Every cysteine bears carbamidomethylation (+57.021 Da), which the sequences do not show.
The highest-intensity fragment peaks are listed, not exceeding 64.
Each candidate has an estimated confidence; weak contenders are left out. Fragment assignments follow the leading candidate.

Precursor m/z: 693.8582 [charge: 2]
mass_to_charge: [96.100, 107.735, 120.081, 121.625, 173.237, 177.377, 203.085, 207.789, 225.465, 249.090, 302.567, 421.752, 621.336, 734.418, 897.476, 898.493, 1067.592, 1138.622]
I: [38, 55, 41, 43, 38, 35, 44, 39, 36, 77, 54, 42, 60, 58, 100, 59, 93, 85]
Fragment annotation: [(897.48, "y7"), (1067.59, "y9"), (1138.62, "y10"), (249.09, "b2"), (621.34, "y5"), (734.42, "y6"), (120.08, "immonium F")]
Proposed sequence: M(+15.99)TAGLYLGEIFR [0.90]
Calculated monoisotopic mass: 1385.7013 Da
Error: +0.4 ppm
Intensity explained: 52%
Bond coverage: 5 of 11
Protein: Phosphotransferase (ASPBRDRAFT_37727, A0A1L9UUM8)
Position in protein: 301-312
Precursor neutral mass: 1385.702 Da
Residues whose order the peaks leave open: M1-T2, G4-L5, G8-R12

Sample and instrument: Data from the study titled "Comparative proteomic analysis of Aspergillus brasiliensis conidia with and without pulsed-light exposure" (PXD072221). Taxonomy: Aspergillus brasiliensis CBS 101740. Recorded for this sample: strain: CBS 101740; material: conidia; treatment: pulsed light; dose: 1.24 J/cm2. Enzyme: trypsin. Acquisition instrument: Q Exactive HF.